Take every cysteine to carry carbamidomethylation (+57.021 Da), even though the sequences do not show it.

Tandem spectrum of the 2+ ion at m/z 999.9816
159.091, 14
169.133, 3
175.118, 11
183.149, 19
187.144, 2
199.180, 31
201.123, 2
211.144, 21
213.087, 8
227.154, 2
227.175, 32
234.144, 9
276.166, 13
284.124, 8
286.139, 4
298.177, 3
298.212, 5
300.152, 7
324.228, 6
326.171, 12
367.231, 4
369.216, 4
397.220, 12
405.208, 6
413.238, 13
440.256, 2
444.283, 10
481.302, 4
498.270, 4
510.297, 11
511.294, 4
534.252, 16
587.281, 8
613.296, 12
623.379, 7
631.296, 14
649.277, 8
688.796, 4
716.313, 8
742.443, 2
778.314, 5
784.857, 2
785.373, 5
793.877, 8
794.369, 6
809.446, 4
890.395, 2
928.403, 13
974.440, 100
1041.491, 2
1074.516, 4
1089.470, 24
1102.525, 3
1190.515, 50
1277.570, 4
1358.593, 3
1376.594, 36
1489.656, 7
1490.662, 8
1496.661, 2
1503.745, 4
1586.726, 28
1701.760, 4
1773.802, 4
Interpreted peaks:
974.440 y8
1190.515 y10
1376.594 y11
227.175 b2
199.180 a2
1586.726 y13
1089.470 y9
211.144 int PL
183.149 int PL-CO
534.252 y4
159.091 W immonium
276.166 y2
413.238 b4
326.171 int DPL
613.296 int PLWTD
397.220 int PLW
510.297 b5
175.118 y1
793.877 y13 2+
284.124 int ADP
649.277 y5
213.087 int DP
623.379 b6
300.152 int LAD
405.208 y3
298.212 b3
778.314 y6
1701.760 y14
688.796 y11 2+
809.446 b7
498.270 int PLWT
1358.593 y11-H2O
784.857 y13-H2O 2+
Best hit: LLADPLWTDPVEDEETR (prob. 0.99)
Modifications: none
Molecular formula: C88H135N21O32
Calculated mass: 1997.9582 Da
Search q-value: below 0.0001
Taxon: Ruegeria pomeroyi
Measured neutral mass: 1997.949 Da
Order not shown by the fragments: P10-V11

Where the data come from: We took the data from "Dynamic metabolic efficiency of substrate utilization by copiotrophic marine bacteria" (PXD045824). The study's record names Alteromonas macleodii and Ruegeria pomeroyi DSS-3. Experimental condition: strain: DSS-3; material: cells; medium: acetate. Proteolysis: trypsin. MS instrument: Orbitrap Fusion.